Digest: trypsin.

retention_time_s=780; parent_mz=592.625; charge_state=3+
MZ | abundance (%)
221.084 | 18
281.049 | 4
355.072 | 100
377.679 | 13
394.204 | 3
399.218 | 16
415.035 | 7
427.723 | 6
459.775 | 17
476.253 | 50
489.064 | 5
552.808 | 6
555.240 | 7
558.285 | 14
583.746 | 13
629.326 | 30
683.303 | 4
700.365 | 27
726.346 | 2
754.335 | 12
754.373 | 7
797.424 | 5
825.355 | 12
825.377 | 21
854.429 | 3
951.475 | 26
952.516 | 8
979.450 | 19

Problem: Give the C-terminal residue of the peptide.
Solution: Lysine, i.e. K.

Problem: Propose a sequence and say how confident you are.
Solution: APEQEQAAPGPAAGGEAPK
Confidence: very high, 99%
Competing matches: none

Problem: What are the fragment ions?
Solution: 399.218 y9++; 427.723 y10++; 476.253 y11++; 555.240 b5+; 558.285 y6+; 629.326 y7+; 683.303 b6+; 700.365 y8+; 726.346 a7+; 754.335 b7+; 797.424 y9+; 825.377 b8+; 854.429 y10+; 951.475 y11+; 979.450 b10+

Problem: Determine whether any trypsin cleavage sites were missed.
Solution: None were missed.

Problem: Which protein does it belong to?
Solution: Brain acid soluble protein 1 (BASP1, P80723), residues 103 to 121.

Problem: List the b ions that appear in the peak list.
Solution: b5, b6, b7, b8 and b10.

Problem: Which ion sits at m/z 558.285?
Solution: m/z 558.285 represents y6+, namely the last 6 residues (GGEAPK), charge 1+.